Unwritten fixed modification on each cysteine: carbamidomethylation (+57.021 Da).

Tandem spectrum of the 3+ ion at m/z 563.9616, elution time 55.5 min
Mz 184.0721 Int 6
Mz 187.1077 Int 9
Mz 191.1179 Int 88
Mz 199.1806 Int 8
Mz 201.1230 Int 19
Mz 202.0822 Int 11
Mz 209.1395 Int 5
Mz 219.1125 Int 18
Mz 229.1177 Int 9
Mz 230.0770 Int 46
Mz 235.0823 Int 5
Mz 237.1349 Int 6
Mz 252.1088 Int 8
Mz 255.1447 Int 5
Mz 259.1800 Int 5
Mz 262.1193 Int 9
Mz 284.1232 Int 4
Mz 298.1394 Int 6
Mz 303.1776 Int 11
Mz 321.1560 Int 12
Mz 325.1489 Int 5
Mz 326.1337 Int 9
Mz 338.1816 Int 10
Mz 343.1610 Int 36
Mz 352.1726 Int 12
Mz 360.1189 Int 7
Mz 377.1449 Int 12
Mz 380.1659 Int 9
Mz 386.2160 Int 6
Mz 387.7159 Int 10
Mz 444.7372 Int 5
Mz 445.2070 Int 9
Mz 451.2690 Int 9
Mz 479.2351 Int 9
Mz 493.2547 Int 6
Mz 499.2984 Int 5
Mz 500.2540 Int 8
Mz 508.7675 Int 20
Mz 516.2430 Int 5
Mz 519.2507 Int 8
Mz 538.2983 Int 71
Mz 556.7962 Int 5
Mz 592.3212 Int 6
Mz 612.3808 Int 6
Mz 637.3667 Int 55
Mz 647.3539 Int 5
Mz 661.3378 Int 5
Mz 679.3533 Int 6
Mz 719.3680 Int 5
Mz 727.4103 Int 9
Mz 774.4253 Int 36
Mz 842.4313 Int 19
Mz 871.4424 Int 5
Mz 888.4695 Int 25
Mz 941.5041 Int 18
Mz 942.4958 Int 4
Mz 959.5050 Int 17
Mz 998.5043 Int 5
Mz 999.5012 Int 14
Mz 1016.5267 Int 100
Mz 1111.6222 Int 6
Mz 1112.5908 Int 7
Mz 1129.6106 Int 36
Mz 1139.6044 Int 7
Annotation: 338.1816 (y2 +YR); 451.2690 (y3 +L); 538.2983 (y4 +S); 637.3667 (y5 +V); 774.4253 (y6 +H); 387.7159 (y6²⁺); 888.4695 (y7 +N); 444.7372 (y7²⁺); 959.5050 (y8 +A); 1016.5267 (y9 +G); 508.7675 (y9²⁺); 1129.6106 (y10 +L); 219.1125 (b2 +AF); 321.1560 (y2-NH3); 871.4424 (y7-NH3); 999.5012 (y9-NH3); 500.2540 (y9-NH3²⁺); 1112.5908 (y10-NH3); 556.7962 (y10-NH3²⁺); 191.1179 (a2); 187.1077 (internal VS); 201.1230 (internal SL); 202.0822 (internal ND-CO); 209.1395 (internal HV-CO); 229.1177 (internal DL); 230.0770 (internal ND); 237.1349 (internal HV); 252.1088 (internal NH); 262.1193 (internal FN); 343.1610 (internal NDL); 377.1449 (internal FND); 380.1659 (internal GANH)
Candidate sequences: {"AFNDLLGANHVSLYR": "99%"}
Modified residues: none
Theoretical neutral mass: 1688.8635 Da
Precursor mass error: -0.3 ppm
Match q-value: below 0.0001

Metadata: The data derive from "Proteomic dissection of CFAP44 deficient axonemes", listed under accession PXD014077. The specimen is from Leishmania mexicana MHOM/GT/2001/U1103. Conditions of this sample: strain: MHOM/GT/2001/U1103 Cas9 T7; material: flagellar skeletons (axonemes) of promastigotes; genotype: parental (Cas9 T7); extract: detergent- and salt-insoluble flagellar skeleton fraction. Digested with trypsin. MS/MS on Q Exactive, fragmentation by HCD.